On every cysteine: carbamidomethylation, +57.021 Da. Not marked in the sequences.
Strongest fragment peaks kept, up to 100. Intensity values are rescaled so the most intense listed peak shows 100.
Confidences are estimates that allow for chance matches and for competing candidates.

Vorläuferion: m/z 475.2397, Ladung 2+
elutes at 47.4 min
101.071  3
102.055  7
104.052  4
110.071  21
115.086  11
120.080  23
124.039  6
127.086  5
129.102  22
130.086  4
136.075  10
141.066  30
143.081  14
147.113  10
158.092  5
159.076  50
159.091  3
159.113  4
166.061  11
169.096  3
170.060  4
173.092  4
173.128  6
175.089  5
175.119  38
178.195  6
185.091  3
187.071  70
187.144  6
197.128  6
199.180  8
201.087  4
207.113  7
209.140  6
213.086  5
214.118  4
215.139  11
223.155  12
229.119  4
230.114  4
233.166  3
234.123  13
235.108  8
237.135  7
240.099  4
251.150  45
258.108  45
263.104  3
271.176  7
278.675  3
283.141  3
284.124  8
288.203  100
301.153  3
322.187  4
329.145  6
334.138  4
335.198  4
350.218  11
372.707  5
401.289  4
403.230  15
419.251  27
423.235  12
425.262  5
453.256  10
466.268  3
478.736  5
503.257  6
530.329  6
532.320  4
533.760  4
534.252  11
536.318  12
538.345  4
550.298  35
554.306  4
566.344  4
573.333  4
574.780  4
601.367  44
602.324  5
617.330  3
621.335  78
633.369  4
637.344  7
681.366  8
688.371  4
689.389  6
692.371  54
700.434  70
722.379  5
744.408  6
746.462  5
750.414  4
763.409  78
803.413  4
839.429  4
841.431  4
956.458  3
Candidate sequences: {"GEAAAFDLR": "almost certain, 99%"}
Calculated monoisotopic mass: 948.4665 Da
Share of listed intensity explained: 51%
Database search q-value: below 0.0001
From protein: Dehydrogenase/reductase SDR family member 13 (DHRS13, Q6UX07)
Location: 73-81
Precursor neutral mass: 948.465 Da
Order not shown by the fragments: G1-E2
Marked peaks:
- imm. E, 102.055
- int. AA-CO, 115.086
- imm. F, 120.080
- int. AA, 143.081
- y1-NH3+, 158.092
- a2+, 159.076
- int. EA-CO, 173.092
- y1+, 175.119
- b2+, 187.071
- int. EA, 201.087
- int. AAA, 214.118
- int. DL, 229.119
- a3+, 230.114
- int. FD-CO, 235.108
- b3-H2O+, 240.099
- b3+, 258.108
- int. FD, 263.104
- y2-NH3+, 271.176
- y2+, 288.203
- a4+, 301.153
- b4+, 329.145
- int. AFD, 334.138
- y3+, 403.230
- y4+, 550.298
- y5+, 621.335
- y6+, 692.371
- y7+, 763.409
Probable second peptide in the scan: LHVAILER [z=2] - b2+ 251.150, b3+ 350.218, y4+ 530.329, y5+ 601.367, y6+ 700.434

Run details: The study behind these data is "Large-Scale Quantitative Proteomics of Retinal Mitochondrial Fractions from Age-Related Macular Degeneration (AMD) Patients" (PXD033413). Organism of origin: Homo sapiens. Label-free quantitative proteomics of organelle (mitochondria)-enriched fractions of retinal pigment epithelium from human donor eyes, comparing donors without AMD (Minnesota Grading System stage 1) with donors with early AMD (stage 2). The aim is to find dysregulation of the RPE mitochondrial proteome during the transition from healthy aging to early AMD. Sample conditions: material: retinal pigment epithelium, organelle-enriched fraction; clinical group: early AMD (Minnesota Grading System stage 2). Digestion was done with trypsin. Data acquired on Orbitrap Fusion Lumos.